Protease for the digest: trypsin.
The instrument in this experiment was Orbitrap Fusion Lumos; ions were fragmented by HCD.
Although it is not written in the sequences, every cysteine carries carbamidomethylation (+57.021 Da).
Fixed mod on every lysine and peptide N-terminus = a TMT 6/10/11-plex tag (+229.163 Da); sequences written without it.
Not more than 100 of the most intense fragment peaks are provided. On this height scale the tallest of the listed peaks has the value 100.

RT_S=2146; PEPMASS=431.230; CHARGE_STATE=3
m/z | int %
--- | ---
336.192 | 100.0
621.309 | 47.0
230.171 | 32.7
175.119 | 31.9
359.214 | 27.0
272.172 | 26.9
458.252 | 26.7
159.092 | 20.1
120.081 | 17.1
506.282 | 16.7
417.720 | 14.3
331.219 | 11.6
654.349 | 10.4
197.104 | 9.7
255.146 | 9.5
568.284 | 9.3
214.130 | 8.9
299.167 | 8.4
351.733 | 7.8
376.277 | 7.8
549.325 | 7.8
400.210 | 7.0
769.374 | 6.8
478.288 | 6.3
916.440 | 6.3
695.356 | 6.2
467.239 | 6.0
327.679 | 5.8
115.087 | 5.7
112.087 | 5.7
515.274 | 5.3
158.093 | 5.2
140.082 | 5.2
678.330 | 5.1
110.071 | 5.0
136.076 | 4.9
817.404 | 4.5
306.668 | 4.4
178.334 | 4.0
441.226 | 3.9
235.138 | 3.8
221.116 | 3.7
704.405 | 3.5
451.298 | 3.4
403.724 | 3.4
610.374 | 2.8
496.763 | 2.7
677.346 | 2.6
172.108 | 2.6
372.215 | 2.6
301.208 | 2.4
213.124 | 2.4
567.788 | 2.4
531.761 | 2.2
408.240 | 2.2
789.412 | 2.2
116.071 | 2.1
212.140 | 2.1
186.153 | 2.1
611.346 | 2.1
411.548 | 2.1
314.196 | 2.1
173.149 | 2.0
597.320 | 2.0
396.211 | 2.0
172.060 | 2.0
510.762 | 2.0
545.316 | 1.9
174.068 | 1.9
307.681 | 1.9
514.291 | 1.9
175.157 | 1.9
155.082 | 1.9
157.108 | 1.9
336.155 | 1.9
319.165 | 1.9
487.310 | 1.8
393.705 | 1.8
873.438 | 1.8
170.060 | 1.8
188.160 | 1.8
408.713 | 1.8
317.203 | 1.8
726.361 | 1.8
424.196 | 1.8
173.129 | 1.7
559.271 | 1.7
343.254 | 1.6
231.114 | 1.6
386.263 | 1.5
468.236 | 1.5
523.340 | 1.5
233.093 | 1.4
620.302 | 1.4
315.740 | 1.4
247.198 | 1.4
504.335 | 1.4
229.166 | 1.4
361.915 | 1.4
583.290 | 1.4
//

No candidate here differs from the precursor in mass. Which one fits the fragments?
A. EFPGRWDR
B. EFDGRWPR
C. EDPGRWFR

EFDGRWPR (B).

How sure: secure
Peaks accounted for: 336.192 [y5++], 621.309 [b3+], 230.171 [tag ion], 175.119 [y1+], 359.214 [b1+], 272.172 [y2+], 458.252 [y3+], 159.092 [imm(W)], 120.081 [imm(F)], 506.282 [b2+], 417.720 [b5++], 331.219 [a1+], 654.349 [y5-NH3+], 255.146 [y2-NH3+], 214.130 [internal GR], 299.167 [y4-NH3++], 400.210 [internal GRW], 769.374 [y6-NH3+], 478.288 [a2+], 916.440 [y7-NH3+], 467.239 [y7++], 327.679 [y5-NH3++], 112.087 [imm(R-NH3)], 158.093 [y1-NH3+], 678.330 [b4+], 817.404 [b5-NH3+], 441.226 [y3-NH3+], 221.116 [y3-NH3++], 510.762 [b6++], 307.681 [y4++], 157.108 [y1-H2O+], 393.705 [y6++], 408.713 [b5-H2O++]